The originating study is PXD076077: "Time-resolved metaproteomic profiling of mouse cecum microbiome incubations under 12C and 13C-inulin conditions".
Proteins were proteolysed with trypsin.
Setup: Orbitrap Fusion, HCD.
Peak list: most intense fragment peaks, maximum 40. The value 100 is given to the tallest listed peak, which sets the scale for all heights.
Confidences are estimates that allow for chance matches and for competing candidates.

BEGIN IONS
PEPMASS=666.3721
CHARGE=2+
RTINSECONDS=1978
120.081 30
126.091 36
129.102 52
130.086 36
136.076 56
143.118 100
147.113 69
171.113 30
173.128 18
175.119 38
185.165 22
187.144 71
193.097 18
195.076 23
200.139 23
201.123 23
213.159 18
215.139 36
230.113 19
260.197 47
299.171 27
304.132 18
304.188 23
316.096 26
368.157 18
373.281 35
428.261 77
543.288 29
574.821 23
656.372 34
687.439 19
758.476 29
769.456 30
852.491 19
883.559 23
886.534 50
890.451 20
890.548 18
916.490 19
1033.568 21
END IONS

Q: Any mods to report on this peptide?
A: Yes: oxidation on M4.

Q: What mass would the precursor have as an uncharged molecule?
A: In daltons, 1330.730, from (m/z − 1.00728) × 2.

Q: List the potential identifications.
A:
#1 GIQM(+15.99)GAANSILIK, almost certain, 99%

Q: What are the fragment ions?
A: 129.102 y(1)-H2O+, 130.086 y(1)-NH3+, 143.118 a(2)+, 147.113 y(1)+, 171.113 b(2)+, 260.197 y(2)+, 299.171 b(3)+, 373.281 y(3)+, 687.439 y(6)+, 758.476 y(7)+, 886.534 y(9)+, 1033.568 y(10)+

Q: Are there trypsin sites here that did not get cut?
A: No, none.

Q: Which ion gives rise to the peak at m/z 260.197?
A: At m/z 260.197 the ion is y(2)+, which denotes the last 2 residues (IK), charge 1+.